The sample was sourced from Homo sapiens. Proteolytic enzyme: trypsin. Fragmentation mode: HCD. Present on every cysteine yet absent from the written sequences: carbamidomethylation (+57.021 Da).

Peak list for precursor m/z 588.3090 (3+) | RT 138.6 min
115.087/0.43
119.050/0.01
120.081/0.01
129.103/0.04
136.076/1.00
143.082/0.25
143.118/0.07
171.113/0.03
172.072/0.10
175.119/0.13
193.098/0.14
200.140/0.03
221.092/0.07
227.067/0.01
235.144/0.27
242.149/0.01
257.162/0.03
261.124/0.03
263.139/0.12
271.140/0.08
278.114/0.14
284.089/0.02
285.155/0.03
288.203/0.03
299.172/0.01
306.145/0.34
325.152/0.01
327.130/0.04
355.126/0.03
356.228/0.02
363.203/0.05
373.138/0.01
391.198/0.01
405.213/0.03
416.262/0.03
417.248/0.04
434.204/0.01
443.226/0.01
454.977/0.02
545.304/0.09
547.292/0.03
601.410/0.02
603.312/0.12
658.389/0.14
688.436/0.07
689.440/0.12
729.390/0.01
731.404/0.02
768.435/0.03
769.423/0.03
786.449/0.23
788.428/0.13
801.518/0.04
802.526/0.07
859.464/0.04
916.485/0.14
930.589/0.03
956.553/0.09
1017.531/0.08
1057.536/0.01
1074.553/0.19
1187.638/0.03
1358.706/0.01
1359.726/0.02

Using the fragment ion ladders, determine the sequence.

With m/z 588.3090 and charge 3+, the precursor has a neutral mass of 1761.905 Da.

y ions read from the C-terminal end; the starting point is water plus a proton (19.018):
y1 175.119: +156.101 = R
y3 417.248: +242.129 = tentatively E + L/I, or K + N, order unknown
y(n) 603.312: +186.064 = tentatively W, or A + D, or E + G, order unknown
y(n) 731.404: +128.092 = K
y(n) 788.428: +57.024 = G
y(n) 859.464: +71.036 = A
y(n) 916.485: +57.021 = G
y(n) 1017.531: +101.046 = T
y(n) 1074.553: +57.022 = G
y(n) 1187.638: +113.085 = L/I
y(n) 1358.706: +171.068 = tentatively G + N, order unknown
End of the y ladder to MH+: 404.21 = a stretch that the mass alone does not identify

b ions: N-terminus first, starting mass one proton (1.007):
b(n) 143.082: +142.075 = possibly A + A
b(n) 306.145: +163.063 = Y
b(n) 405.213: +99.068 = V

These singly charged ions give only part of the sequence: {142.075}YV{171.068}LGTGAGK{186.064}{242.129}R. Leu and Ile weigh the same, so both are written L.

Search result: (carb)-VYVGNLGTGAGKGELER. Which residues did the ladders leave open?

Gap 142.075 -> (carb)-V (142.074)
Gap 171.068 -> GN (171.064)
Gap 186.064 -> GE (186.064)
Gap 242.129 -> LE (242.127)
Its calculated mass is 1761.901 Da, and the precursor gives 1761.905.

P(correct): 99%
Ions assigned: 175.119 (y1) | 417.248 (y3) | 603.312 (y5) | 731.404 (y6) | 788.428 (y7) | 859.464 (y8) | 916.485 (y9) | 1017.531 (y10) | 1074.553 (y11) | 1187.638 (y12) | 1358.706 (y14) | 729.390 (y15²⁺) | 143.082 (b1) | 306.145 (b2) | 405.213 (b3) | 1057.536 (y11-NH3) | 115.087 (a1) | 143.118 (internal LG-CO) | 171.113 (internal LG) | 172.072 (internal GN) | 235.144 (internal YV-CO) | 257.162 (internal AGK) | 263.139 (internal YV) | 271.140 (internal VGN) | 285.155 (internal GNL) | 434.204 (internal YVGN) | 136.076 (immonium Y)
Probably co-isolated: GYGIQIEQIR, charge 2, m/z 588.82; its peaks: 221.092 (b2) | 278.114 (b3) | 288.203 (y2) | 391.198 (b4) | 416.262 (y3) | 545.304 (y4) | 658.389 (y5) | 786.449 (y6) | 956.553 (y8)